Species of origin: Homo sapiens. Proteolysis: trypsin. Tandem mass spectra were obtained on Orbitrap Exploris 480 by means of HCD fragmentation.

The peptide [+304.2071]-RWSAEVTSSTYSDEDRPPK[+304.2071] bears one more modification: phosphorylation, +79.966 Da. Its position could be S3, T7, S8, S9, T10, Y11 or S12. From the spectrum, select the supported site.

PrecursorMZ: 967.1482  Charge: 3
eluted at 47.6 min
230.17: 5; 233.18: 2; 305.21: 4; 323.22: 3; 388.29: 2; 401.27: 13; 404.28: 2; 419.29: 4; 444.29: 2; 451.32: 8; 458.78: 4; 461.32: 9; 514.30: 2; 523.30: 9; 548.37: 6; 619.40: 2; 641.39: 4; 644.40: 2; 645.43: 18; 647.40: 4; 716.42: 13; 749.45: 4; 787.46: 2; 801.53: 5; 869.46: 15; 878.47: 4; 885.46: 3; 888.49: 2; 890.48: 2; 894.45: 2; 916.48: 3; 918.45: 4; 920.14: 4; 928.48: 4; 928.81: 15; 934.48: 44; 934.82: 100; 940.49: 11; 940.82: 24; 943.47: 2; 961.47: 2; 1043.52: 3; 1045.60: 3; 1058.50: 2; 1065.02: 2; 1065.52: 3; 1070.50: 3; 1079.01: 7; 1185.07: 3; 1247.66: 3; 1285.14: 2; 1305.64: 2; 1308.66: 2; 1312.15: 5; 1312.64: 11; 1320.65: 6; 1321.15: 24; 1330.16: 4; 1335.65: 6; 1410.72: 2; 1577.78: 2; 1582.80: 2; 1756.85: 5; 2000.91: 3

The ion evidence from y14++ at 943.47 and y16++ at 1043.52 matches a modified S3 and not a modification on T7. The modification must be on S3, not on S8, to fit y14++ at 943.47 and y16++ at 1043.52. Modification at S3 explains y14++ at 943.47 and y16++ at 1043.52; modification at S9 does not. Answer: S3 ([+304.2071]-RWS[+79.9663]AEVTSSTYSDEDRPPK[+304.2071]).

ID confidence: 0.90
Peak labels: prec-H3PO4+++ 13C 934.82 | prec-H3PO4+++ 934.48 | y3+ 645.43 | y4++ 401.27 | b3-H3PO4+ 716.42 | y6++ 523.30 | b1+ 461.32 | y1+ 451.32 | b16-H3PO4++ 1079.01 | y2+ 548.37 | b13-H3PO4+ 1756.85 | y4+ 801.53 | tag ion 305.21 | y5++ 458.78 | b15-H3PO4+ 2000.91 | y8+ 1247.66 | y16++ 1043.52 | y6+ 1045.60 | y3++ 323.22 | a2+ 619.40 | y14++ 943.47 | y9+ 1410.72 | y6-H2O++ 514.30 | b4-H3PO4+ 787.46 | prec-NH3+++ 961.47